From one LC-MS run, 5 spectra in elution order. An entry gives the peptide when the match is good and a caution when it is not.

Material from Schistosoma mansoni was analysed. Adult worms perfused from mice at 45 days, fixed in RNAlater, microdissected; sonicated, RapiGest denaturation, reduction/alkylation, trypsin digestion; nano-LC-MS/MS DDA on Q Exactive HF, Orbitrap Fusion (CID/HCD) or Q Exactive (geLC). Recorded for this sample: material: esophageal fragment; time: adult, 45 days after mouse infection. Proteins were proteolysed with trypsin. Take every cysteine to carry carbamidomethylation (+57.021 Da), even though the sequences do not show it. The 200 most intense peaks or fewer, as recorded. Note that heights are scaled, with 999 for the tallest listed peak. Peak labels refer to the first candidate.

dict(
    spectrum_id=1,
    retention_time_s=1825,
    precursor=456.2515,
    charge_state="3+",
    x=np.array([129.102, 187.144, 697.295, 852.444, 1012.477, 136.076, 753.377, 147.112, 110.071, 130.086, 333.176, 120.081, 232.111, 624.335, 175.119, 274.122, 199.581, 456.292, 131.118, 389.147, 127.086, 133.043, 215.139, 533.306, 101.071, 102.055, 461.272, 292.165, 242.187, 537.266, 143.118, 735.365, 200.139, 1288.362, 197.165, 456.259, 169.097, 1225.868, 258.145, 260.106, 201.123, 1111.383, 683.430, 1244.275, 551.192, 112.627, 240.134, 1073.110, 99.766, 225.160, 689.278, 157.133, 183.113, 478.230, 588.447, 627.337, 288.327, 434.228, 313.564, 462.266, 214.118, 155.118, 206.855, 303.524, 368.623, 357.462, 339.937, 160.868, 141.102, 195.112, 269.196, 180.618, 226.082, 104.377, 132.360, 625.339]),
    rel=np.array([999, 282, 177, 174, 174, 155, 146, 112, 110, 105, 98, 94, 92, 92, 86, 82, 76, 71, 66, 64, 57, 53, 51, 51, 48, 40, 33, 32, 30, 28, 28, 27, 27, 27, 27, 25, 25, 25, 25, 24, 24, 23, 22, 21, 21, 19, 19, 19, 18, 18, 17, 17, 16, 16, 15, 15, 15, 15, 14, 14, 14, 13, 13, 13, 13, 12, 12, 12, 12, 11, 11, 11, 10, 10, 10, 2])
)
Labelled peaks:
147.112,y1 +K
333.176,y3 +GE
461.272,y4 +K
624.335,y5 +Y
753.377,y6 +E
852.444,y7 +V
1012.477,y8 +C
627.337,y10^2 +KI
242.187,b2 +LK
129.102,y1-H2O
130.086,y1-NH3
258.145,y2-H2O
735.365,y6-H2O
225.160,b2-NH3
389.147,int(CVE)
478.230,int(EYKG)
102.055,Imm-E
133.043,Imm-C(cam)
136.076,Imm-Y
625.339,y5+i
First choice: LKICVEYKGEK (99%)
Molecular formula: C61H103N15O18S
Share of listed intensity explained: 53%

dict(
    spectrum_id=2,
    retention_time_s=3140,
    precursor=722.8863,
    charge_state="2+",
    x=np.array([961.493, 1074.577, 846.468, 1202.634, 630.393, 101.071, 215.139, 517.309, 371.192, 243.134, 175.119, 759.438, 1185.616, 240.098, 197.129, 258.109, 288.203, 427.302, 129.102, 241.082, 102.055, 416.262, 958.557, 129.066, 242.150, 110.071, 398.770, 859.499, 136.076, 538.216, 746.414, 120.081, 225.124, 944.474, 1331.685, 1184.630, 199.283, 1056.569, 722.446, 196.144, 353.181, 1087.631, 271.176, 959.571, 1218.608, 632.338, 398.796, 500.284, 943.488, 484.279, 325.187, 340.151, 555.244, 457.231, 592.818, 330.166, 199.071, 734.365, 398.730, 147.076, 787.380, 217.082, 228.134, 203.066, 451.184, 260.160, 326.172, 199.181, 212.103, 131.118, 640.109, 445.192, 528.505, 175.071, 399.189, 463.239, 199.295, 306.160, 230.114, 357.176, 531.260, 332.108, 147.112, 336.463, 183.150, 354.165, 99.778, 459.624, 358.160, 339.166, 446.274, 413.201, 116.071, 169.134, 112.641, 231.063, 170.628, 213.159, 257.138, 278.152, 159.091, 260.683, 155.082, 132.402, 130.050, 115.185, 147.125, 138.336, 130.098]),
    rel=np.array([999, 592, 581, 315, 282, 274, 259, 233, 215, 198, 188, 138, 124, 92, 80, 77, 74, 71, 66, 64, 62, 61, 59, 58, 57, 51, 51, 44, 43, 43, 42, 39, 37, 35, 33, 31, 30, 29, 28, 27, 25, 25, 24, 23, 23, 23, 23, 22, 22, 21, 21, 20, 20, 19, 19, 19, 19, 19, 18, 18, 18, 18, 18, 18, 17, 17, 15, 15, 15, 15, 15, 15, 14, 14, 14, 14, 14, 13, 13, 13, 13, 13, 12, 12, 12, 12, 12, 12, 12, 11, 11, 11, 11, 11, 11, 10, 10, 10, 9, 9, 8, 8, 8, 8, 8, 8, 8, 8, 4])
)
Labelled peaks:
175.119,y1 +R
288.203,y2 +L
416.262,y3 +Q
517.309,y4 +T
630.393,y5 +L
759.438,y6 +E
846.468,y7 +S
961.493,y8 +D
1074.577,y9 +L
1202.634,y10 +Q
1331.685,y11 +E
243.134,b2 +IE
371.192,b3 +Q
484.279,b4 +L
271.176,y2-NH3
500.284,y4-NH3
943.488,y8-H2O
944.474,y8-NH3
1056.569,y9-H2O
1184.630,y10-H2O
1185.616,y10-NH3
592.818,y10-H2O^2
225.124,b2-H2O
353.181,b3-H2O
354.165,b3-NH3
215.139,a2
175.071,int(DS-CO)
199.071,int(SE-H2O)
203.066,int(DS)
212.103,int(TQ-H2O)
217.082,int(SE)
230.114,int(TQ)
240.098,int(EQ-H2O)
242.150,int(QL)
258.109,int(EQ)
330.166,int(SEL)
332.108,int(DSE)
357.176,int(QLD)
445.192,int(LDSE)
101.071,Imm-Q
102.055,Imm-E
First choice: IEQLDSELTQLR (99%)
Molecular formula: C61H105N17O23
Share of listed intensity explained: 78%

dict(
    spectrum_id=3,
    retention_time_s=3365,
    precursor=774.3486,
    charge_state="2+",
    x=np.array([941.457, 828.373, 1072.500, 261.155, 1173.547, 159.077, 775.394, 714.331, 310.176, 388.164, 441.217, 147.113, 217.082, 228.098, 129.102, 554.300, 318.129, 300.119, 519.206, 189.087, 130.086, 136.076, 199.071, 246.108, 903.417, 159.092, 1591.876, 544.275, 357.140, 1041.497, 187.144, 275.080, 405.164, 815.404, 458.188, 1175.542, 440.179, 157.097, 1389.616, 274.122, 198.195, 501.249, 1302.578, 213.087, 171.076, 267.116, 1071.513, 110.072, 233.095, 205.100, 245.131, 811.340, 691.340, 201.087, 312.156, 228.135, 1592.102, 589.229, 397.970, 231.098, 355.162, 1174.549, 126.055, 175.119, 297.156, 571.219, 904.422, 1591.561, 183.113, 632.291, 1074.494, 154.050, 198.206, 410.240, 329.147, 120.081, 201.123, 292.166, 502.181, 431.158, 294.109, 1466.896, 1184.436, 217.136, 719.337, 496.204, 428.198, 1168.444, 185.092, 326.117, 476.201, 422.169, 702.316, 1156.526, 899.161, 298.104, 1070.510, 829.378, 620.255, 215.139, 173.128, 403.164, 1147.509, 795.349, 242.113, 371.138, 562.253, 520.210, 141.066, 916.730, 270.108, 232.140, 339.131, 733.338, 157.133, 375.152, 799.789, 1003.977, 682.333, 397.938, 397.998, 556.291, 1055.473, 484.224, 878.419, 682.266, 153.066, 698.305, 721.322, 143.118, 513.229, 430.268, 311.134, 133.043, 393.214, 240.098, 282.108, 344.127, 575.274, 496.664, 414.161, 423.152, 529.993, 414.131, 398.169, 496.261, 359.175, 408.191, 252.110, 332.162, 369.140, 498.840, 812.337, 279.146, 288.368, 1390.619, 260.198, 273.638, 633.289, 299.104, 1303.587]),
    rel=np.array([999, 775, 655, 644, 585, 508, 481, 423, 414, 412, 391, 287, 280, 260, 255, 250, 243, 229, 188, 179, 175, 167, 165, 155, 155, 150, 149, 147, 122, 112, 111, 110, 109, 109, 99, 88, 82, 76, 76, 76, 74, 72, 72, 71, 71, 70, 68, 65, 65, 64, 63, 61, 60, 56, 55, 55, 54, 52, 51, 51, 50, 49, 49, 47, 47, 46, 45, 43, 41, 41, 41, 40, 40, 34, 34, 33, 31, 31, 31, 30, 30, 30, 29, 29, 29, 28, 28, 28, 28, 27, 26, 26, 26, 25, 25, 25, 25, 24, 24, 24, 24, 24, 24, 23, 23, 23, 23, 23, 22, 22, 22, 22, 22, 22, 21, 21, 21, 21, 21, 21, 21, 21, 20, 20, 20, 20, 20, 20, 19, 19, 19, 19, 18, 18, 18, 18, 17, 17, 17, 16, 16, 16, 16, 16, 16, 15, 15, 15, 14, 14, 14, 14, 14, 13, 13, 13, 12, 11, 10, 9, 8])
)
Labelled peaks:
147.113,y1 +K
310.176,y2 +Y
441.217,y3 +M
554.300,y4 +L
714.331,y5 +C
828.373,y6 +N
941.457,y7 +L
1072.500,y8 +M
1173.547,y9 +T
1302.578,y10 +E
1389.616,y11 +S
159.077,b2 +SA
246.108,b3 +S
375.152,b4 +E
476.201,b5 +T
129.102,y1-H2O
130.086,y1-NH3
292.166,y2-H2O
811.340,y6-NH3
1055.473,y8-NH3
1156.526,y9-NH3
141.066,b2-H2O
228.098,b3-H2O
357.140,b4-H2O
458.188,b5-H2O
589.229,b6-H2O
702.316,b7-H2O
189.087,int(SE-CO)
199.071,int(SE-H2O)
205.100,int(TM-CO)
213.087,int(ET-H2O)
217.082,int(SE)
217.136,int(ML-CO)
228.135,int(LN)
231.098,int(ET)
233.095,int(TM)
245.131,int(ML)
274.122,int(CL)
275.080,int(NC)
300.119,int(SET-H2O)
318.129,int(SET)
359.175,int(MLN)
388.164,int(LNC)
405.164,int(CLM)
501.249,int(LNCL)
519.206,int(MLNC)
133.043,Imm-C(cam)
136.076,Imm-Y
520.210,int(MLNC)+i
812.337,y6-NH3+i
829.378,y6+i
1174.549,y9+i
1303.587,y10+i
1390.619,y11+i
First choice: SASETMLNCLMYK (99%)
Molecular formula: C64H106N16O22S3
Share of listed intensity explained: 66%
Taxon: Schistosoma mansoni

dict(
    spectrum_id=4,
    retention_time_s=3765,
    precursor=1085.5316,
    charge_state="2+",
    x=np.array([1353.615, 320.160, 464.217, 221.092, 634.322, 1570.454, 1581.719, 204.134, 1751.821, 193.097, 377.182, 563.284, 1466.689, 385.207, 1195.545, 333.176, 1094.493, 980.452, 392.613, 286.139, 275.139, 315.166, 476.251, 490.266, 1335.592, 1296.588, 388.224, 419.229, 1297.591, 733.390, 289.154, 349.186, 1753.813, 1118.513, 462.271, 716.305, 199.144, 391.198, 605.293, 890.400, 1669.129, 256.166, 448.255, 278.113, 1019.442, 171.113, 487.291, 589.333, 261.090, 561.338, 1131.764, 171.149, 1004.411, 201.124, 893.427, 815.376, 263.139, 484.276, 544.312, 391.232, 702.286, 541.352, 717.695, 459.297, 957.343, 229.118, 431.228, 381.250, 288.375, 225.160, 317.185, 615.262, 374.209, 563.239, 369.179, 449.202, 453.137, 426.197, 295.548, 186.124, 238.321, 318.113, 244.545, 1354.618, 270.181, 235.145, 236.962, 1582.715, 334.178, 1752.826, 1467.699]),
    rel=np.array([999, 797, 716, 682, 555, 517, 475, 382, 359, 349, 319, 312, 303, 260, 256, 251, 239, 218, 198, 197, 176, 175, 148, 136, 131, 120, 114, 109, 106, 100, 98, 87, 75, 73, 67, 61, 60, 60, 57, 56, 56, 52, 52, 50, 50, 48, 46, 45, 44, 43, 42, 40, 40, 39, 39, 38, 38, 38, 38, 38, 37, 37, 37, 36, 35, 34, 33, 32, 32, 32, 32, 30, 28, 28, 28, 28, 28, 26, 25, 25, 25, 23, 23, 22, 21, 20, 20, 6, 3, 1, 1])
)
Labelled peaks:
333.176,y3 +ADK
221.092,b2 +YG
278.113,b3 +G
377.182,b4 +V
476.251,b5 +V
315.166,y3-H2O
193.097,a2
349.186,a4
448.255,a5
256.166,int(GVV)
286.139,int(VAD)
334.178,y3+i
First choice: YGGVVVQNPSESTFCIVADK (90%)
Molecular formula: C95H148N24O32S
Share of listed intensity explained: 20%

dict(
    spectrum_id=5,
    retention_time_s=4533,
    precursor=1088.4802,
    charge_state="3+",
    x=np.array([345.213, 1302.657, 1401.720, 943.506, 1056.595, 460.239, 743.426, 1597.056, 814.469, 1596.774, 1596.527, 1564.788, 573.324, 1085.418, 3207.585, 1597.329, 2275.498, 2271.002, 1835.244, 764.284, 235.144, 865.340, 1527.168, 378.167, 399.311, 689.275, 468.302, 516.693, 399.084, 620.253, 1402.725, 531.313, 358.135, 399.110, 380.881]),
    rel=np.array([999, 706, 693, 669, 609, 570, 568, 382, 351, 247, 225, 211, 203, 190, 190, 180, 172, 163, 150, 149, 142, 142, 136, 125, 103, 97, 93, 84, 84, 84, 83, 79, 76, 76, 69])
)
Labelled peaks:
345.213,y3 +PTK
460.239,y4 +D
573.324,y5 +I
743.426,y7 +GI
814.469,y8 +A
943.506,y9 +E
1056.595,y10 +I
1302.657,y12 +DM
1401.720,y13 +V
1564.788,y14 +Y
620.253,b6
865.340,b8 +NM
1085.418,b10 +GY
358.135,int(QND)
378.167,int(YVD)
1402.725,y13+i
First choice: VMGM[Oxidation]GQNMGYDAQNDAYVDMIEAGIIDPTK (45%) or VM[Oxidation]GMGQNMGYDAQNDAYVDMIEAGIIDPTK (40%) or VMGMGQNM[Oxidation]GYDAQNDAYVDMIEAGIIDPTK (5%)
The fragments leave the site open.